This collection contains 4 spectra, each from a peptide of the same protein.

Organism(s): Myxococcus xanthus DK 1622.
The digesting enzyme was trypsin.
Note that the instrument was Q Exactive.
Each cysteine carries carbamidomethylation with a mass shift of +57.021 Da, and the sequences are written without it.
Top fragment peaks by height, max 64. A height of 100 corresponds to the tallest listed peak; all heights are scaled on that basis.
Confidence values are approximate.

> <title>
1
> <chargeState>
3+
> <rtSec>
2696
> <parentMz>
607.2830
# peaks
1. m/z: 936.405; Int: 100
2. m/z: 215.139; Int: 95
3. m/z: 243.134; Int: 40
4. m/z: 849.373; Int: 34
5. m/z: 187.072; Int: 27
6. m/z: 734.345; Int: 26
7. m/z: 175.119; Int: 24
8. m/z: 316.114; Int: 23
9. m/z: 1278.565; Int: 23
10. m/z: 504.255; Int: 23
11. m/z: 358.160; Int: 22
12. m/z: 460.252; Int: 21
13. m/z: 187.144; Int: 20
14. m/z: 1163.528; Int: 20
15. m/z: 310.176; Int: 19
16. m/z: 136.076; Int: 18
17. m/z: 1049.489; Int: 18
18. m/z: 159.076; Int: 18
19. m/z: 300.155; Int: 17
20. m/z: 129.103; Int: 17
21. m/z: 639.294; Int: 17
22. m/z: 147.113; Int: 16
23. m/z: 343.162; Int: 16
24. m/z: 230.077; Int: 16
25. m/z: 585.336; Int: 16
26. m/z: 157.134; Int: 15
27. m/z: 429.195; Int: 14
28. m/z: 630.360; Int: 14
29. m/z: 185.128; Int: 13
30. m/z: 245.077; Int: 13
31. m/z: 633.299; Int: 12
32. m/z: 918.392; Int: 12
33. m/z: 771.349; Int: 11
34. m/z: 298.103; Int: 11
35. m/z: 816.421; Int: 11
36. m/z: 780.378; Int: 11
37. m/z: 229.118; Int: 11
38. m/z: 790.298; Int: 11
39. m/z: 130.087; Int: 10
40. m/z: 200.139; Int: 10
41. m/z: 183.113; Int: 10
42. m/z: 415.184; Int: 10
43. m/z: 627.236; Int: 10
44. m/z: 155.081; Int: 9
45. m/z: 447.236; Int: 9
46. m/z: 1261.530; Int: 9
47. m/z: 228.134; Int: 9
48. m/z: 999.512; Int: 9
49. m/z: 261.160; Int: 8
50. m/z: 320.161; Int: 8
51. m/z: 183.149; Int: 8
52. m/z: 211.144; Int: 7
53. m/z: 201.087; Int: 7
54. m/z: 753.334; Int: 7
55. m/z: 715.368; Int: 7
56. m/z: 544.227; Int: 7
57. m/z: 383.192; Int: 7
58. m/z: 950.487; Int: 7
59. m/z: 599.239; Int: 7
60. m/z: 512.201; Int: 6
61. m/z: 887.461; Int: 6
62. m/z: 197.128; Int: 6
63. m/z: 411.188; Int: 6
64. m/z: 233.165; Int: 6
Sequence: IEDALDNLSDTEGHYK [secure]
Annotated peaks:
129.103	y1-H2O
130.087	y1-NH3
136.076	imm(Y)
147.113	y1
157.134	AL-CO internal
159.076	DA-CO internal
185.128	AL internal
187.072	DA internal
200.139	NL-CO internal
215.139	a2
228.134	NL internal
229.118	LD internal
230.077	DN internal
243.134	b2
245.077	ED internal
298.103	EDA-H2O internal
300.155	DAL internal
310.176	y2
316.114	EDA internal
343.162	LDN internal
358.160	b3
411.188	b4-H2O
415.184	DALD internal
429.195	b4
447.236	y3
504.255	y4
633.299	y5
639.294	b6-H2O
734.345	y6
753.334	b7-H2O
771.349	b7
849.373	y7
918.392	y8-H2O
936.405	y8
1049.489	y9
1163.528	y10
1261.530	y11-NH3
1278.565	y11

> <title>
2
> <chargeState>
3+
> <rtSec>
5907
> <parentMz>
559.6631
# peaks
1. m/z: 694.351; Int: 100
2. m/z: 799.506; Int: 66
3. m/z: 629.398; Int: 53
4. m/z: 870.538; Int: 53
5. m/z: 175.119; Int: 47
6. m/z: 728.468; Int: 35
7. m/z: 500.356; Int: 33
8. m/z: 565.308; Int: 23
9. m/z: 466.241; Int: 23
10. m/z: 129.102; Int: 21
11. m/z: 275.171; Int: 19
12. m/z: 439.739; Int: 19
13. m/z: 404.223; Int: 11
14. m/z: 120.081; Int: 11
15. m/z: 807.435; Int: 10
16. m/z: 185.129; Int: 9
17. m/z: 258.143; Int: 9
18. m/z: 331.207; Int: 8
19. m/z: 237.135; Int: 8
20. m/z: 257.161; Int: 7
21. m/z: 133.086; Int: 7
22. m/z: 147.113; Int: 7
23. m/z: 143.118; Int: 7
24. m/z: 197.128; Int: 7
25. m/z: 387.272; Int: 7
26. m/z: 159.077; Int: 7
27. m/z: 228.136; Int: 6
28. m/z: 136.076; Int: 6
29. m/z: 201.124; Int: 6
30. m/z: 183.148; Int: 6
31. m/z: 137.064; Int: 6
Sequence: HVASAVELAAVELLVR [secure]
Annotated peaks:
159.077	AS internal
175.119	y1
185.129	LA internal
237.135	b2
257.161	y2-NH3
258.143	VAS internal
387.272	y3
404.223	b8^2+
439.739	b9^2+
466.241	b5
500.356	y4
565.308	b6
629.398	y5
694.351	b7
728.468	y6
799.506	y7
807.435	b8
870.538	y8

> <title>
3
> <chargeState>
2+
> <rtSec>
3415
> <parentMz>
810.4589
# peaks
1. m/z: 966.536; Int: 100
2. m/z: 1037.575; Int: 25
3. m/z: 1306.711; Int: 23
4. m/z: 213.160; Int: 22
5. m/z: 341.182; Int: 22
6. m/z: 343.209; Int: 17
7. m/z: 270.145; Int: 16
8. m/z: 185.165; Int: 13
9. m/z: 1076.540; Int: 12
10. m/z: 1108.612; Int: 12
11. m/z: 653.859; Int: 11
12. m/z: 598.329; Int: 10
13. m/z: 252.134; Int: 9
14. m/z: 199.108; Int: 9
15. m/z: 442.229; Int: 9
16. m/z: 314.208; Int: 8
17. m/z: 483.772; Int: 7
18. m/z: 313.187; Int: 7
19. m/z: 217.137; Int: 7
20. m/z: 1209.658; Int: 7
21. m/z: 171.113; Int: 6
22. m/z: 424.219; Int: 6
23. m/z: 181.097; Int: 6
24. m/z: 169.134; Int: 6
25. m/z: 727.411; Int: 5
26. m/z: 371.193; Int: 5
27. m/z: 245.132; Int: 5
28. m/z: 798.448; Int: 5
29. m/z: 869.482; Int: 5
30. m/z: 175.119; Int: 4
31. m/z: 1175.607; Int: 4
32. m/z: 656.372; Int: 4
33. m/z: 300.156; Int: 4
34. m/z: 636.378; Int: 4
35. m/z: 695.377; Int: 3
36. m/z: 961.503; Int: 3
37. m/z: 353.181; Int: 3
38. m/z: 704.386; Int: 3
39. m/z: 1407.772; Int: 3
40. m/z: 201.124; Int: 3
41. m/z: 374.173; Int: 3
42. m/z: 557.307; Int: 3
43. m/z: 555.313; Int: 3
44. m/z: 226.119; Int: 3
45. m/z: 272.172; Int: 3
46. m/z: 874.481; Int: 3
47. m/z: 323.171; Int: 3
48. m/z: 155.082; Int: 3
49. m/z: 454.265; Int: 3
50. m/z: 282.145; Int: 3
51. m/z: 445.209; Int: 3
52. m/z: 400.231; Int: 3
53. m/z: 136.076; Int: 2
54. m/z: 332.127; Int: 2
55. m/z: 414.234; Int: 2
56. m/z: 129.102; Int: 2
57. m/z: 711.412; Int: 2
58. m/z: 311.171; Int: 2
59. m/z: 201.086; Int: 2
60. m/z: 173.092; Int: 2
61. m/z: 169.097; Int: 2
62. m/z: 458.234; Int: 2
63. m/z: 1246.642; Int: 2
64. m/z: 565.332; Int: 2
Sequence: LVTPTAAPAAAVVDAPR [secure]
Annotated peaks:
155.082	TA-H2O internal
169.097	AP internal
171.113	AV internal
173.092	TA internal
175.119	y1
181.097	TP-H2O internal
185.165	a2
199.108	TP internal
201.124	VT internal
213.160	b2
252.134	PTA-H2O internal
270.145	PTA internal
272.172	y2
282.145	TPT-H2O internal
300.156	TPT internal
311.171	AAPA internal
313.187	AAAV internal
314.208	b3
341.182	PTAA internal
343.209	y3
371.193	TPTA internal
458.234	y4
483.772	y10^2+
557.307	y5
565.332	b6-H2O
636.378	b7-H2O
653.859	y14^2+
656.372	y6
695.377	y15-H2O^2+
704.386	y15^2+
727.411	y7
798.448	y8
869.482	y9
966.536	y10
1037.575	y11
1108.612	y12
1209.658	y13
1306.711	y14
1407.772	y15
Probable second peptide in the scan: LMEAVDSYIPTPQR (2+, m/z 810.41): b2 245.132, b3 374.173, y3 400.231, b4 445.209, y5 598.329, y6 711.412, y7 874.481, y9 1076.540, y10 1175.607, y11 1246.642

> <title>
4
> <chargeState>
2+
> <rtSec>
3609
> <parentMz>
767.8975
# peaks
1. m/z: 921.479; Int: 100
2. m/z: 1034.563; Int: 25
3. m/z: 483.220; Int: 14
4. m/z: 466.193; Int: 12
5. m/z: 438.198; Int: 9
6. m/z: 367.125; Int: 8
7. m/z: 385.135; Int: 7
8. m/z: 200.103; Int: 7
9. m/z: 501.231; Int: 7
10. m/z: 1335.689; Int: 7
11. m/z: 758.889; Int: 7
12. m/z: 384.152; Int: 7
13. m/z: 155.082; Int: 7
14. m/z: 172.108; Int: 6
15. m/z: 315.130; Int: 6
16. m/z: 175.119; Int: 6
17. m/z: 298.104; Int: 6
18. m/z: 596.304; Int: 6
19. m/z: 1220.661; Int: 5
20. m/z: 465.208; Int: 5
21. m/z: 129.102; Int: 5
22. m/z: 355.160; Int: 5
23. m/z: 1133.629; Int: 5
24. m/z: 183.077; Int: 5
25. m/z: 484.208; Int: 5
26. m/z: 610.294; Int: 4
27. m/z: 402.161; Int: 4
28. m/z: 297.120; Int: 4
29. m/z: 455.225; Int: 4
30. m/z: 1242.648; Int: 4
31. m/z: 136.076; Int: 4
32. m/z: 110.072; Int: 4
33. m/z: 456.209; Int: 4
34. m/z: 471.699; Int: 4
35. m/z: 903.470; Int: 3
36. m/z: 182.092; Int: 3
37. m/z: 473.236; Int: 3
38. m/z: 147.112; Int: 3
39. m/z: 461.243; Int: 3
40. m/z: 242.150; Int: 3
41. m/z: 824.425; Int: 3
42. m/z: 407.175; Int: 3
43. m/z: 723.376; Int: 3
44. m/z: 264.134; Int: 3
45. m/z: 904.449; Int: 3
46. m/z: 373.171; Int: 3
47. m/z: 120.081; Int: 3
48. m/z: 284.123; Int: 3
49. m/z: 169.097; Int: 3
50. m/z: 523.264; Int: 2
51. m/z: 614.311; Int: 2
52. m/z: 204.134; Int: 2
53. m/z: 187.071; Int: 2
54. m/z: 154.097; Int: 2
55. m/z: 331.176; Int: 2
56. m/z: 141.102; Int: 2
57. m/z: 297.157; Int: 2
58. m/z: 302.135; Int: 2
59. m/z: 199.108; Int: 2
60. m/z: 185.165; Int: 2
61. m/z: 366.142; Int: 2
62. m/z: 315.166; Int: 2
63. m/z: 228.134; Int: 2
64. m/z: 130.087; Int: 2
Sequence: QADSVIPTLSGAYGR [secure]
Annotated peaks:
136.076	imm(Y)
172.108	a2
175.119	y1
182.092	b2-H2O
183.077	b2-NH3
187.071	AD internal
199.108	PT internal
200.103	b2
284.123	DSV-H2O internal
297.120	b3-H2O
298.104	b3-NH3
302.135	DSV internal
315.130	b3
373.171	ADSV internal
384.152	b4-H2O
385.135	b4-NH3
402.161	b4
461.243	y9^2+
473.236	a5
483.220	b5-H2O
484.208	b5-NH3
501.231	b5
523.264	y5
596.304	b6-H2O
610.294	y6
614.311	b6
723.376	y7
758.889	precursor-H2O^2+
824.425	y8
903.470	y9-H2O
904.449	y9-NH3
921.479	y9
1034.563	y10
1133.629	y11
1220.661	y12
1335.689	y13

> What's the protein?
MJ0042 family finger-like domain/tetratricopeptide repeat protein (MXAN_1942, Q1DAZ3).